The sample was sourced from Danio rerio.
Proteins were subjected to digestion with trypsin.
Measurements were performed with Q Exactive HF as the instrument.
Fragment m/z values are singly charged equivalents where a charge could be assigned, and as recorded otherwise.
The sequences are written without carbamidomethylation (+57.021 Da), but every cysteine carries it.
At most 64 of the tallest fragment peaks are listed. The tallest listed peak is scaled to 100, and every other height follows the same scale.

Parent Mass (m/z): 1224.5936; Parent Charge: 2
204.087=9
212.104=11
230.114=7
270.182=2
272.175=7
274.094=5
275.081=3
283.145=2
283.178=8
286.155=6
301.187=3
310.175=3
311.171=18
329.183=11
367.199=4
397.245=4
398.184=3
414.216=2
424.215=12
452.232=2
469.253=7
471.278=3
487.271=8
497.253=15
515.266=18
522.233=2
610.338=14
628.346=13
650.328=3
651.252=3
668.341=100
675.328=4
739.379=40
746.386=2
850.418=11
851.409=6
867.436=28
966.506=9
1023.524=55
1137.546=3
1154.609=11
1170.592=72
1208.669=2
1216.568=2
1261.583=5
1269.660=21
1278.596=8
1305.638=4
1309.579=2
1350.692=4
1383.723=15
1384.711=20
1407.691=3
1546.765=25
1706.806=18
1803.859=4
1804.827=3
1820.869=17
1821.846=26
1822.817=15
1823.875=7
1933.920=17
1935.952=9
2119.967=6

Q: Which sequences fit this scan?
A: AGTVWINCYNVFGVQAPFGGYK
How sure: 99%

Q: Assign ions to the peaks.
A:
212.104: b3-H2O
230.114: b3
275.081: internal NC
286.155: internal VW
301.187: a4
310.175: y2
311.171: b4-H2O
329.183: b4
367.199: y3
414.216: internal WIN
424.215: y4
497.253: b5-H2O
515.266: b5
522.233: internal PFGGY
610.338: b6-H2O
628.346: b6
668.341: y6
739.379: y7
850.418: y8-NH3
867.436: y8
966.506: y9
1023.524: y10
1170.592: y11
1261.583: b11-NH3
1269.660: y12
1278.596: b11
1383.723: y13
1546.765: y14
1706.806: y15
1820.869: y16
1933.920: y17

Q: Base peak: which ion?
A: That's y6 at m/z 668.341, in other words the last 6 residues (PFGGYK), charge 1+.

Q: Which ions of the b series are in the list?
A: b3, b4, b5, b6 and b11.

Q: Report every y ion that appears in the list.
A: y2, y3, y4, y6, y7, y8, y9, y10, y11, y12, y13, y14, y15, y16 and y17.